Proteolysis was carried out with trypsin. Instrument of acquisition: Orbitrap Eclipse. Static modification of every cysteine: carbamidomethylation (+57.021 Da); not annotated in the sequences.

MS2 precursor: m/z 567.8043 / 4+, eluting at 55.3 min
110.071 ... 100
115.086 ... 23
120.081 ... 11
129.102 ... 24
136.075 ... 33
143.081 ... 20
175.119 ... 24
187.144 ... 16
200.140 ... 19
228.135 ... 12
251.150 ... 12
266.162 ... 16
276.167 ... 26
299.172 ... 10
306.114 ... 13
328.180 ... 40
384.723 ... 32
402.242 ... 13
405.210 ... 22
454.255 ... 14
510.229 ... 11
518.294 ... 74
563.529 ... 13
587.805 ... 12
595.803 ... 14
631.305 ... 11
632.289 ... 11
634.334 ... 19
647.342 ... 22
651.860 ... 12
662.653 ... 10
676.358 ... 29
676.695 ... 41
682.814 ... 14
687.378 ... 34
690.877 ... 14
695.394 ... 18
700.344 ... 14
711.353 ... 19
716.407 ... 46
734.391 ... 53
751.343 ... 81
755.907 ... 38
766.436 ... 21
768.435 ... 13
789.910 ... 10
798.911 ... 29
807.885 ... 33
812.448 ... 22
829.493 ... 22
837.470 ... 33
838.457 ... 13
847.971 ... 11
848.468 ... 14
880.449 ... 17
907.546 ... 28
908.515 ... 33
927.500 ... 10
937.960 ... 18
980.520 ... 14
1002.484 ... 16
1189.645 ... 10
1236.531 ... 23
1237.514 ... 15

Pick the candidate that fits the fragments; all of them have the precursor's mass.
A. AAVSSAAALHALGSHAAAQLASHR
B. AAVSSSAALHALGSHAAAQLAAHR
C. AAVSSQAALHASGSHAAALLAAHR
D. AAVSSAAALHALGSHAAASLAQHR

The answer is B.

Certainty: 99%
Peak labels: 110.07 is Imm-H, 115.09 is a2, 143.08 is b2, 175.12 is y1, 454.26 is y4, 647.34 is y20 3+, 651.86 is y13 2+, 676.36 is y21 3+, 676.70 is y21 3+ isotope, 687.38 is y14 2+, 695.39 is y6, 755.91 is y15 2+, 766.44 is y7, 812.45 is y16 2+, 837.47 is y8, 847.97 is y17 2+, 848.47 is y17 2+ isotope, 908.52 is y9
Another precursor seems to contribute: HKEDYESLMRPDLHLETR/4 at m/z 568.03, with 266.16 is b2, 276.17 is y2, 405.21 is y3, 510.23 is b4, 518.29 is y4, 768.44 is y6, 980.52 is y8